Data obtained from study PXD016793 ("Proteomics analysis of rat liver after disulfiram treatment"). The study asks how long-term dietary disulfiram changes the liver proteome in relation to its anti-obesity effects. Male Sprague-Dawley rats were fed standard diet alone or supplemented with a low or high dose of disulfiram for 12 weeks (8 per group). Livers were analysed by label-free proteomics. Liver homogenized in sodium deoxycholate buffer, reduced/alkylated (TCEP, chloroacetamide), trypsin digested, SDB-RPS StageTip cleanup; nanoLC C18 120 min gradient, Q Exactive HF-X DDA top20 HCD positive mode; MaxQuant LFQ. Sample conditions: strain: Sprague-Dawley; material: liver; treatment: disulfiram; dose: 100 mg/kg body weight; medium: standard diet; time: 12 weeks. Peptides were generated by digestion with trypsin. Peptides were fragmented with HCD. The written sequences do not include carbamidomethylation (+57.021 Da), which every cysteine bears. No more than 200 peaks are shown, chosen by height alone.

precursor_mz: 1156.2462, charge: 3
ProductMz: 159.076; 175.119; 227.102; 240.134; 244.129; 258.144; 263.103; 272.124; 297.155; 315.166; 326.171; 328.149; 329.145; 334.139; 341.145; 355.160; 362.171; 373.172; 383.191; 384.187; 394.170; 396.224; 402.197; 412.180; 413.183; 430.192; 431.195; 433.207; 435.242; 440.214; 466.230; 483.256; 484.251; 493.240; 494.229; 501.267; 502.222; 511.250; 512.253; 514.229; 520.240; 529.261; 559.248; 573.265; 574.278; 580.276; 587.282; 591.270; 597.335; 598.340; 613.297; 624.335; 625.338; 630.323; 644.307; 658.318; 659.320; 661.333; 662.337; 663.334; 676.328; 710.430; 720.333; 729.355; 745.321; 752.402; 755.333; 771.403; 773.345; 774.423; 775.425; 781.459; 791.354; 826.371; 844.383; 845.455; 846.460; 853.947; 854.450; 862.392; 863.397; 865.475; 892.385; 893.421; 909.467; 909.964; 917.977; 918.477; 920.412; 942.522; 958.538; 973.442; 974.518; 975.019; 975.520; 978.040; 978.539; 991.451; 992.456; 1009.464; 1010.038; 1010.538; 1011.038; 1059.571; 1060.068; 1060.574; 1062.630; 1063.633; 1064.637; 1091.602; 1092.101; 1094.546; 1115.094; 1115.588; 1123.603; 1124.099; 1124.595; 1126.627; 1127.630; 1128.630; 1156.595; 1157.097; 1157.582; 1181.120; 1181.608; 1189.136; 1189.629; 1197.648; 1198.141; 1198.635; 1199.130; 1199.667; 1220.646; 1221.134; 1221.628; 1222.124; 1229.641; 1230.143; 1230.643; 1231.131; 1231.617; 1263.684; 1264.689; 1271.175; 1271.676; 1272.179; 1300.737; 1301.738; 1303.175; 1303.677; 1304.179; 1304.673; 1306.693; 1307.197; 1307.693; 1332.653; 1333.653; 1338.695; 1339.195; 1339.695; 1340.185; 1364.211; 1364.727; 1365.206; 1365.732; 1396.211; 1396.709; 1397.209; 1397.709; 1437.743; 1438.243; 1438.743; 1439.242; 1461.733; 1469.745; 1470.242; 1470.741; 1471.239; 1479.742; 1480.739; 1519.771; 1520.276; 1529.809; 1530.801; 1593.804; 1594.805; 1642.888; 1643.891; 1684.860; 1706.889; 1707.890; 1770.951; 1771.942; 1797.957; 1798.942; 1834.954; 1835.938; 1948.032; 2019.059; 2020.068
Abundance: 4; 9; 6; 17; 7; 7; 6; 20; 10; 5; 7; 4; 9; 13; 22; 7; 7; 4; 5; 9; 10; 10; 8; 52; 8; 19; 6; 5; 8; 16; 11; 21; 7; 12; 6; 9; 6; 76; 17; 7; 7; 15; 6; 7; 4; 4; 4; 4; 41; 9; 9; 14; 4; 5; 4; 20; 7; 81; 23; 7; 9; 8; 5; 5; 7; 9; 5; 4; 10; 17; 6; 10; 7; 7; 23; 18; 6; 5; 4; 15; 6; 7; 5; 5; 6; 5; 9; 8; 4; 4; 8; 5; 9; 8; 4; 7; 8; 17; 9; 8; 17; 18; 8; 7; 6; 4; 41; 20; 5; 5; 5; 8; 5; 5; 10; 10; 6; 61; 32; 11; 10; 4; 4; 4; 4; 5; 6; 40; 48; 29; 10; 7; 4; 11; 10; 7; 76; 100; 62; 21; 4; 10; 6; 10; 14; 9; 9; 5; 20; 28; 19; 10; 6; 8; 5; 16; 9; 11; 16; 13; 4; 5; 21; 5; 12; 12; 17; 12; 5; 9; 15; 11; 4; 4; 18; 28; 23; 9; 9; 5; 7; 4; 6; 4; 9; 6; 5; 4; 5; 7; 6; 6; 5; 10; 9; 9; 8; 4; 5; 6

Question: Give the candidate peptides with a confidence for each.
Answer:
* DGVGTVFDAFPDQVAIQLNDTHPALAIPELM[+15.9949]R 0.99

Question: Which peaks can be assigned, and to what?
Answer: 175.119 y1 | 435.242 y3 | 661.333 y5 | 774.423 y6 | 845.455 y7 | 958.538 y8 | 1126.627 y10 | 1263.684 y11 | 1364.727 y12 | 1593.804 y14 | 1706.889 y15 | 853.947 y15^2 | 1834.954 y16 | 917.977 y16^2 | 1948.032 y17 | 974.518 y17^2 | 2019.059 y18 | 1010.038 y18^2 | 1059.571 y19^2 | 1123.603 y20^2 | 1181.120 y21^2 | 1229.641 y22^2 | 1303.175 y23^2 | 1338.695 y24^2 | 1396.211 y25^2 | 1469.745 y26^2 | 272.124 b3 | 329.145 b4 | 430.192 b5 | 529.261 b6 | 676.328 b7 | 791.354 b8 | 862.392 b9 | 1009.464 b10 | 597.335 y5-64 | 644.307 y5-17 | 781.459 y7-64 | 1062.630 y10-64 | 1300.737 y12-64 | 1529.809 y14-64 | 1642.888 y15-64 | 1770.951 y16-64 | 909.467 y16-17^2 | 942.522 y17-64^2 | 978.040 y18-64^2 | 1091.602 y20-64^2 | 1115.094 y20-17^2 | 1197.648 y22-64^2 | 1220.646 y22-18^2 | 1221.134 y22-17^2 | 1271.175 y23-64^2 | 1306.693 y24-64^2 | 1364.211 y25-64^2 | 1437.743 y26-64^2 | 412.180 b5-18 | 511.250 b6-18 | 658.318 b7-18 | 773.345 b8-18 | 844.383 b9-18 | 991.451 b10-18 | 244.129 a3 | 402.197 a5 | 501.267 a6 | 159.076 int. GT | 227.102 int. PE | 240.134 int. VGT-18 | 258.144 int. VGT | 263.103 int. FD | 315.166 int. GVGT | 334.139 int. FDA | 341.145 int. PDQ | 362.171 int. VFD | 431.195 int. DAFP | 433.207 int. VFDA | 440.214 int. PDQV | 624.335 int. PDQVAI | 413.183 b5-18 isotope | 512.253 b6-18 isotope | 598.340 y5-64 isotope | 625.338 int. PDQVAI isotope | 659.320 b7-18 isotope | 662.337 y5 isotope | 775.425 y6 isotope | 846.460 y7 isotope | 854.450 y15^2 isotope | 863.397 b9 isotope | 909.964 y16-17^2 isotope | 918.477 y16^2 isotope | 975.019 y17^2 isotope | 975.520 y17^2 2nd isotope | 978.539 y18-64^2 isotope | 992.456 b10-18 isotope | 1010.538 y18^2 isotope | 1011.038 y18^2 2nd isotope | 1060.068 y19^2 isotope | 1060.574 y19^2 2nd isotope | 1063.633 y10-64 isotope | 1064.637 y10-64 2nd isotope | 1092.101 y20-64^2 isotope | 1115.588 y20-17^2 isotope | 1124.099 y20^2 isotope | 1124.595 y20^2 2nd isotope | 1127.630 y10 isotope | 1128.630 y10 2nd isotope | 1198.141 y22-64^2 isotope | 1198.635 y22-64^2 2nd isotope | 1199.130 y22-64^2 3rd isotope | 1221.628 y22-17^2 isotope | 1222.124 y22-17^2 2nd isotope | 1230.143 y22^2 isotope | 1230.643 y22^2 2nd isotope | 1264.689 y11 isotope | 1271.676 y23-64^2 isotope | 1272.179 y23-64^2 2nd isotope | 1301.738 y12-64 isotope | 1303.677 y23^2 isotope | 1304.179 y23^2 2nd isotope | 1304.673 y23^2 3rd isotope | 1307.197 y24-64^2 isotope | 1307.693 y24-64^2 2nd isotope | 1339.195 y24^2 isotope | 1339.695 y24^2 2nd isotope | 1365.732 y12 isotope | 1396.709 y25^2 isotope | 1397.209 y25^2 2nd isotope | 1397.709 y25^2 3rd isotope | 1438.243 y26-64^2 isotope | 1438.743 y26-64^2 2nd isotope | 1439.242 y26-64^2 3rd isotope | 1470.242 y26^2 isotope | 1470.741 y26^2 2nd isotope | 1471.239 y26^2 3rd isotope | 1530.801 y14-64 isotope | 1594.805 y14 isotope | 1643.891 y15-64 isotope | 1707.890 y15 isotope | 1771.942 y16-64 isotope | 2020.068 y18 isotope

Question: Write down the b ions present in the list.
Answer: b3, b4, b5, b6, b7, b8, b9 and b10.

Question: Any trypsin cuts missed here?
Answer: Missed sites: 0.